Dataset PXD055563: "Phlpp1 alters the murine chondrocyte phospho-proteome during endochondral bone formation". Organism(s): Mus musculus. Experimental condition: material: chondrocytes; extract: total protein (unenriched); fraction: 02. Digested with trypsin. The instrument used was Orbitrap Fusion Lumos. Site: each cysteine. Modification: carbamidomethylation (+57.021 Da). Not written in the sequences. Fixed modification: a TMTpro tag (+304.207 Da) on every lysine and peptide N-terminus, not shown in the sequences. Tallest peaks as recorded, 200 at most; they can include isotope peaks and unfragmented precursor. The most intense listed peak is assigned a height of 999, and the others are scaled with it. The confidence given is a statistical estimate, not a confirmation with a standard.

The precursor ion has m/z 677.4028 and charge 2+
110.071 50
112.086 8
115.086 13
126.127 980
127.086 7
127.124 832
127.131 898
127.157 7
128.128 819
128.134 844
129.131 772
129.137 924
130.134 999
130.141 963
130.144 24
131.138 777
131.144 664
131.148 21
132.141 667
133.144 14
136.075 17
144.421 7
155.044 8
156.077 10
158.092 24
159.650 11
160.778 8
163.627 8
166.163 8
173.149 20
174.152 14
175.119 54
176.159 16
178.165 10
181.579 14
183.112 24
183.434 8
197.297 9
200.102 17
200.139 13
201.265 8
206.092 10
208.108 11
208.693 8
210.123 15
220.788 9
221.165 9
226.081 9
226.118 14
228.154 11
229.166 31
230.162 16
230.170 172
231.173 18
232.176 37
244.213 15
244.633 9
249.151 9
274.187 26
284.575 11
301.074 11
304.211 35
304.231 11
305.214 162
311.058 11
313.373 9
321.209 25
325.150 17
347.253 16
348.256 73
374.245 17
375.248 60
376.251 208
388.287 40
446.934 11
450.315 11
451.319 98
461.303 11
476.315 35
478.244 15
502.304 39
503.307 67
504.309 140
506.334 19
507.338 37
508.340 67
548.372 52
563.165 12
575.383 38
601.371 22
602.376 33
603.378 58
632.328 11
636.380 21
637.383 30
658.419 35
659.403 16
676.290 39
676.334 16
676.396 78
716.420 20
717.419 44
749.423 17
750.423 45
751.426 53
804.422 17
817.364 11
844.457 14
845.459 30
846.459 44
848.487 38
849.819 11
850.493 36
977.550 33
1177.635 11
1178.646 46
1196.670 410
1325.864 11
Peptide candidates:
  AQVNEGK | 99%
PTMs: only the fixed ones
Molecular formula: C46[13C]14H102N12[15N]4O18
Matched intensity: 83%
Bonds covered: 6 of 6
Precursor neutral mass: 1352.791 Da
Order taken from the database: none
Assignments: 451.319 (y1) | 508.340 (y2) | 637.383 (y3) | 751.426 (y4) | 850.493 (y5) | 376.251 (b1) | 504.309 (b2) | 603.378 (b3) | 717.419 (b4) | 846.459 (b5) | 348.256 (a1) | 476.315 (a2) | 575.383 (a3) | 305.214 (tag ion) | 126.127 (tag reporter) | 127.124 (tag reporter) | 127.131 (tag reporter) | 128.128 (tag reporter) | 128.134 (tag reporter) | 129.131 (tag reporter) | 129.137 (tag reporter) | 130.134 (tag reporter) | 130.141 (tag reporter) | 130.144 (tag reporter) | 131.138 (tag reporter) | 131.144 (tag reporter) | 131.148 (tag reporter) | 132.141 (tag reporter) | 133.144 (tag reporter)